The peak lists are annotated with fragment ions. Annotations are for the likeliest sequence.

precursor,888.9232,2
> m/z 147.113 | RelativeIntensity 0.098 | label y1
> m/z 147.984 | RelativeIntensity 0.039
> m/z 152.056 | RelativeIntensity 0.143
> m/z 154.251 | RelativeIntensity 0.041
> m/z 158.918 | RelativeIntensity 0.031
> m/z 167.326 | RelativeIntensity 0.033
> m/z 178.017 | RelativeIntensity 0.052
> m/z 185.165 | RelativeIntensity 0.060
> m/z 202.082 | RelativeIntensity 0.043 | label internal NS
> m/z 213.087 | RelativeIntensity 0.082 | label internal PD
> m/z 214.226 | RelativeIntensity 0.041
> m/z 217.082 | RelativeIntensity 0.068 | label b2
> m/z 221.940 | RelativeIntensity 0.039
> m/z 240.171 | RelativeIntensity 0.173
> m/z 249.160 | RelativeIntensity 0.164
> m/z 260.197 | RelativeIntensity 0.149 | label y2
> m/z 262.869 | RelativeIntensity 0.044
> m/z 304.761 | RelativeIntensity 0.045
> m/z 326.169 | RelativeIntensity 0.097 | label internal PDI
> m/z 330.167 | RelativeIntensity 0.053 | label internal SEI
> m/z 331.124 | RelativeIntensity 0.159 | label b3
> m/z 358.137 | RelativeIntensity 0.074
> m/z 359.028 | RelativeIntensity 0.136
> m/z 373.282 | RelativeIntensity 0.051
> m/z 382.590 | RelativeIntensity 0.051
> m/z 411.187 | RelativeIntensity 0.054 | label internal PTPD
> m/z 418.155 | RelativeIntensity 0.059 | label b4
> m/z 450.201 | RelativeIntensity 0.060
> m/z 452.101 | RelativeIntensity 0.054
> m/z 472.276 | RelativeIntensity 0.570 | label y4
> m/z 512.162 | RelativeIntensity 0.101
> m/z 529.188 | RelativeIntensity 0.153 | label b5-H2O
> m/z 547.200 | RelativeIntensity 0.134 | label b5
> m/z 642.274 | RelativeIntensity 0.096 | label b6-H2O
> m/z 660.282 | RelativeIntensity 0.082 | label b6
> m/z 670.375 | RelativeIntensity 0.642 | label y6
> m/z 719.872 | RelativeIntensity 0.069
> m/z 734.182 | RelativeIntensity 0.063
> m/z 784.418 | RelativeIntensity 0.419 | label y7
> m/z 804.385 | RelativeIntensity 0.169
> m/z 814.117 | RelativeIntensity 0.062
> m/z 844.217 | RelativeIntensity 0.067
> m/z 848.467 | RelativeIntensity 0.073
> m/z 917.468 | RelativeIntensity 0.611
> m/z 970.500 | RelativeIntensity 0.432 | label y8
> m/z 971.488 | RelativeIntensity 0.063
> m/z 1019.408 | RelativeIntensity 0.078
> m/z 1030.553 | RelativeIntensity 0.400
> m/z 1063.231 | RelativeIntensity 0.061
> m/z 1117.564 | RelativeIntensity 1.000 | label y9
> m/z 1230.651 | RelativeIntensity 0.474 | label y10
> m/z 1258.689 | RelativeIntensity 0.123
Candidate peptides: {"TDNSEIFWNPTPDIK": "99%"}
Molecular formula: C80H117N19O27
Theoretical neutral mass: 1775.8366 Da
Error: -2.7 ppm
Protein's organism: Mus musculus
Order not shown by the fragments: T1-D2, P10-T11, P12-D13

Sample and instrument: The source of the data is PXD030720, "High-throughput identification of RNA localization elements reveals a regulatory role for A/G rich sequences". The sample was obtained from Mus musculus. Experimental condition: material: RNA pull-down eluate from differentiated neuronal cell lysate; extract: desthiobiotinylated RNA affinity purification. The proteins had been digested by trypsin. Run on Q Exactive HF. Where isotope peaks gave a fragment's charge, it was converted to its singly charged m/z.